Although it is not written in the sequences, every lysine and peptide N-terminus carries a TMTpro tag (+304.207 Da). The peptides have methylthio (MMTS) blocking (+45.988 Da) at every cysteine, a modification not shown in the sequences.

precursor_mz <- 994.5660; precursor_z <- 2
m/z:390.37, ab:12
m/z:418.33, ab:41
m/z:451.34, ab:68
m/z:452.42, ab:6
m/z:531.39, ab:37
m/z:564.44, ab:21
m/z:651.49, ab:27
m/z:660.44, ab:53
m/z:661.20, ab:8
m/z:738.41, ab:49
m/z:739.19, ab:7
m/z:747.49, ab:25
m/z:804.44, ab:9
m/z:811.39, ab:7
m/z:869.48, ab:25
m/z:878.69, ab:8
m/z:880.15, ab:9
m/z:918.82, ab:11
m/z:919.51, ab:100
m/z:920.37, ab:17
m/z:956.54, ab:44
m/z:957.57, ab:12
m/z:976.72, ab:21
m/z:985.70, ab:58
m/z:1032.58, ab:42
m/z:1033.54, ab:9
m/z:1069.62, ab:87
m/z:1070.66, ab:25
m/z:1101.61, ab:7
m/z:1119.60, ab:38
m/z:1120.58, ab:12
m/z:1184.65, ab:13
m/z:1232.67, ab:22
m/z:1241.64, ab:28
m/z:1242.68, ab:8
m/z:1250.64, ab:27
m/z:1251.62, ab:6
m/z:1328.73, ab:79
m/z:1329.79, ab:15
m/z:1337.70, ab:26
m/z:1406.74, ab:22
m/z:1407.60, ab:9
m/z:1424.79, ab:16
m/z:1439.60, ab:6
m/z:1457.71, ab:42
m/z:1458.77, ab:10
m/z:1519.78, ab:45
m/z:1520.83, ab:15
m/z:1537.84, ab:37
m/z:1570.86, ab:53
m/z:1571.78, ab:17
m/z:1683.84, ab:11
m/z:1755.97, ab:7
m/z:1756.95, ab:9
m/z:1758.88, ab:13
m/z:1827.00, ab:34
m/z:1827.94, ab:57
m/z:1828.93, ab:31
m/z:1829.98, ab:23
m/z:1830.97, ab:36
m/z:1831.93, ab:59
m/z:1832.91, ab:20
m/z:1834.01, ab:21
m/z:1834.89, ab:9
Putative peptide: LLESGDLSMSSIK (confidence 99%)
Modified residues: only the fixed ones
Formula: C74[13C]14H152N16[15N]4O28S
Precursor error: +0.9 ppm
Fragment ions:
  390.37 a_1
  418.33 b_1
  451.34 y_1
  452.42 y_1+i
  531.39 b_2
  564.44 y_2
  651.49 y_3
  660.44 b_3
  738.41 y_4
  747.49 b_4
  804.44 b_5
  869.48 y_5
  919.51 b_6
  920.37 b_6+i
  956.54 y_6
  957.57 y_6+i
  985.70 parent-H2O²⁺
  1032.58 b_7
  1033.54 b_7+i
  1069.62 y_7
  1070.66 y_7+i
  1101.61 b_8-H2O
  1119.60 b_8
  1120.58 b_8+i
  1184.65 y_8
  1232.67 b_9-H2O
  1241.64 y_9
  1242.68 y_9+i
  1250.64 b_9
  1251.62 b_9+i
  1328.73 y_10
  1329.79 y_10+i
  1337.70 b_10
  1406.74 b_11-H2O
  1407.60 b_11-H2O+i
  1424.79 b_11
  1439.60 y_11-H2O
  1457.71 y_11
  1458.77 y_11+i
  1519.78 b_12-H2O
  1520.83 b_12-H2O+i
  1537.84 b_12
  1570.86 y_12
  1571.78 y_12+i

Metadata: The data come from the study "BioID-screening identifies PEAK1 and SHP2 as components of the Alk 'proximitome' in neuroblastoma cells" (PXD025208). Species of origin: Homo sapiens. The sample: strain: neuroblastoma cell line expressing inducible ALK-BirA*; material: cells; extract: streptavidin pull-down of biotinylated proteins. Digestion protease: trypsin. Acquired on Orbitrap Fusion Lumos with CID. Fragment masses are of low resolution, good to about 0.5 m/z.